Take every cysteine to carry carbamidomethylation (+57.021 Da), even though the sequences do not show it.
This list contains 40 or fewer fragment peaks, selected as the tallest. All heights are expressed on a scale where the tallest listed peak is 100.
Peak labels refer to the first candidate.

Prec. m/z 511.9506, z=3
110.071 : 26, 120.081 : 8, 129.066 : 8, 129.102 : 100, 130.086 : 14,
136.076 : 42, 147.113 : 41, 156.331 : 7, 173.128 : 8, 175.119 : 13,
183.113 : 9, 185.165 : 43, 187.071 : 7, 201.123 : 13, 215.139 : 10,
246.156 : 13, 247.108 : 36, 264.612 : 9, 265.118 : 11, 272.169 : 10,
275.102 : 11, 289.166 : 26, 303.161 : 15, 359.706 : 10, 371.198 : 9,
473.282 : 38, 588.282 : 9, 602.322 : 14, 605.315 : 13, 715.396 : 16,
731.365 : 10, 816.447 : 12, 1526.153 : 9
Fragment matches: 147.113 -> y1 +K, 715.396 -> y6, 816.447 -> y7 +T, 605.315 -> b5, 303.161 -> b5++, 359.706 -> b6++ +I, 129.102 -> y1-H2O, 130.086 -> y1-NH3, 120.081 -> b2-H2O++, 588.282 -> b5-NH3, 110.071 -> Imm-H
Peptide matches:
* KQNPHITPTELQK - 90%
Mods: none; Chemical formula: C67H112N20O21; Calculated monoisotopic mass: 1532.8311 Da; Precursor error: -0.7 ppm; Observed mass: 1532.830 Da

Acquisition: Organism of origin: Caenorhabditis elegans. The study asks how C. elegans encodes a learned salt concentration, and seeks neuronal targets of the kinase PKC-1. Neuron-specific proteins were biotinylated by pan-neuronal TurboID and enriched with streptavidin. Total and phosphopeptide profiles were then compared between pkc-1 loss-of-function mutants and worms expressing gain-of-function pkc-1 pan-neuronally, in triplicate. Sample details: material: whole animals, neuronal proteins labelled by TurboID; genotype: pan-neuronal pkc-1(A160E) gain of function; pan-neuronal TurboID; time: young adult; extract: streptavidin-enriched proteins, total peptides. The enzyme used for digestion was trypsin. Note that the data were acquired on Q Exactive HF with HCD fragmentation.